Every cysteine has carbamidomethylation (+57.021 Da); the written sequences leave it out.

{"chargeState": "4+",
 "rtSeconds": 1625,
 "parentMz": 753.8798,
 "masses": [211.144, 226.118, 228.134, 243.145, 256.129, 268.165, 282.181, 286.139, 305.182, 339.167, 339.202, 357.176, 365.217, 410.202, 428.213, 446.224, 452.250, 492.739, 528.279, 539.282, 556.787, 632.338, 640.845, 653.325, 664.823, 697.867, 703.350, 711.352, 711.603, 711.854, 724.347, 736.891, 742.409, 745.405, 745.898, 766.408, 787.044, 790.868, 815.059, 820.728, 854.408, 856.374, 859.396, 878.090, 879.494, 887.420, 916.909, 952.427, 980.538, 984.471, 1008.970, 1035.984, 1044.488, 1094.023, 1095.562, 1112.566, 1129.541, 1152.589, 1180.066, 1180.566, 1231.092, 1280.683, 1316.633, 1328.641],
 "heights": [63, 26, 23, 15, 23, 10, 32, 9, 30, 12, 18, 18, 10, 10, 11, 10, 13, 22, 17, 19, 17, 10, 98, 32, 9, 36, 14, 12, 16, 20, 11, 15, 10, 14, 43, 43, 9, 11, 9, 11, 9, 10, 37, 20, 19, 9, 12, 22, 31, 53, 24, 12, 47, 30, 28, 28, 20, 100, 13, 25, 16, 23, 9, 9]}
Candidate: GIPIATTTAVALADHHDTDKPYCFNRK
Match confidence: almost certain
Alternative assignments: none close
Mods: only the fixed ones
Molecular formula: C132H206N38O41S
Monoisotopic mass: 3011.4923 Da
Intensity explained: 38%
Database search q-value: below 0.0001
Species: Aliivibrio salmonicida
Neutral mass: 3011.490 Da
Order taken from the database: G1-I2, H16-D17, T18-D19, Y22-K27
Identified fragments:
ion	m/z
b3	268.165
internal PIA	282.181
y7^2	492.739
y8^2	556.787
y10^2	664.823
y25^4	711.352
y25^4 13C	711.603
y25^4 13C2	711.854
y20^3	787.044
y12^2	790.868
y21^3	820.728
y22^3	854.408
y13^2	859.396
y23^3	878.090
y6	887.420
y14^2	916.909
y15^2	952.427
y7	984.471
y16^2	1008.970
y17-17^2	1035.984
y17^2	1044.488
y18^2	1094.023
y8	1112.566
y19^2	1129.541
y20^2	1180.066
y20^2 13C	1180.566
y23^2	1316.633
y10	1328.641
Likely interfering peptide: LNKGDTILNSFTGK [z=2] - b2 228.134, y3 305.182, y4 452.250, b5 528.279, y5 539.282, y6 653.325, b7 742.409, y7 766.408, y8 879.494, y9 980.538, y10 1095.562, y11 1152.589, y12 1280.683

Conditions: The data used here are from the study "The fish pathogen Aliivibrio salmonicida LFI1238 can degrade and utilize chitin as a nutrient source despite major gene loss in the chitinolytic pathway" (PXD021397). Material from Aliivibrio salmonicida LFI1238 was analysed. The sample: strain: LFI1238; medium: minimal medium with 1% beta-chitin as sole carbon source; time: mid-exponential phase. Proteolytic enzyme: trypsin. The mass spectrometer used was Q Exactive, with HCD as the fragmentation method.